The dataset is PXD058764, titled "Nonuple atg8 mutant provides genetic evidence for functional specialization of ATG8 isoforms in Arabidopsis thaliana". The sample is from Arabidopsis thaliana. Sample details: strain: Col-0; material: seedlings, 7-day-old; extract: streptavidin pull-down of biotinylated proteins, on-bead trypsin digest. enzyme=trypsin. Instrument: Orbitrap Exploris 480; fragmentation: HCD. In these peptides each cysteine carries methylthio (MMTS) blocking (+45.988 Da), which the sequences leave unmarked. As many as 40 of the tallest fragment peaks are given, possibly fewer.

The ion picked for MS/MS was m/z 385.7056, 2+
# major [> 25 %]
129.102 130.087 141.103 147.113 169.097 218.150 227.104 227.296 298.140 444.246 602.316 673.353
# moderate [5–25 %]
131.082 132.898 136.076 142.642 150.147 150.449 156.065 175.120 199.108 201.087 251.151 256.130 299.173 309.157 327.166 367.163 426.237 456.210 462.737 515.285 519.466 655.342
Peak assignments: 147.113 (y1 +K); 218.150 (y2 +A); 444.246 (y4 +PE); 515.285 (y5 +A); 602.316 (y6 +S); 673.353 (y7 +A); 169.097 (b2 +PA); 256.130 (b3 +S); 327.166 (b4 +A); 129.102 (y1-H2O); 130.087 (y1-NH3); 426.237 (y4-H2O); 655.342 (y7-H2O); 309.157 (b4-H2O); 141.103 (a2); 299.173 (a4); 199.108 (internal PE-CO); 201.087 (internal EA); 227.104 (internal PE); 298.140 (internal APE)
Putative peptide: PASAPEAK (very strong)
Modifications: none | Theoretical neutral mass: 769.3970 Da | Precursor mass error: -0.5 ppm | Cleavages seen: 6 of 7 | Residues the ladder does not order: P5-E6